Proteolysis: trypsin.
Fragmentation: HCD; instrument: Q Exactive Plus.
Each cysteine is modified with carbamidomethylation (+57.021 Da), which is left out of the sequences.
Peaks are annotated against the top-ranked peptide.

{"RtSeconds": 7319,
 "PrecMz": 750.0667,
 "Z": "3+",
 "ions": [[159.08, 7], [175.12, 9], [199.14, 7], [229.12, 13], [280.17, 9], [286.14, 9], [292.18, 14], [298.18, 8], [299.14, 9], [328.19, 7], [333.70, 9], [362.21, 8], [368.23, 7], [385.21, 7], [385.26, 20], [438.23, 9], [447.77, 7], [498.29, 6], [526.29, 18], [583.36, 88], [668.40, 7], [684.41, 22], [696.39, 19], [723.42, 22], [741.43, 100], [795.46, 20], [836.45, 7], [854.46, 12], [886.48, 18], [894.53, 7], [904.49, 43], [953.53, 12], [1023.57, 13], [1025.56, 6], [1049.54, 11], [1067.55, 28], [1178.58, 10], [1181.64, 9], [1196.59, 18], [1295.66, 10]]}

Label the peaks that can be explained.
159.08: b2; 175.12: y1; 199.14: internal VV; 229.12: internal LD; 280.17: internal PSL-H2O; 286.14: internal LDG; 292.18: y5²⁺; 298.18: internal PSL; 328.19: internal VVE; 333.70: y6-H2O²⁺; 362.21: y7-H2O²⁺; 368.23: y3-NH3; 385.21: internal SPSL; 385.26: y3; 438.23: b5-H2O; 526.29: internal PSLLD; 583.36: y5; 684.41: y6; 723.42: y7-H2O; 741.43: y7; 836.45: b9-H2O; 854.46: b9; 886.48: y8-H2O; 904.49: y8; 953.53: b10; 1049.54: y9-H2O; 1067.55: y9; 1178.58: y10-H2O; 1181.64: b12; 1196.59: y10; 1295.66: y11

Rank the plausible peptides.
ASPSLLDGIVVEYYGTPTPLR
Confidence: 0.99

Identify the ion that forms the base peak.
The peak at m/z 741.43 is y7: the last 7 residues (GTPTPLR), charge 1+.

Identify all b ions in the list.
b2, b9, b10 and b12.

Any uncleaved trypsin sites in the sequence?
It has none.

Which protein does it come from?
Ribosome-recycling factor (frr, P0A807, Escherichia coli), residues 32 to 52.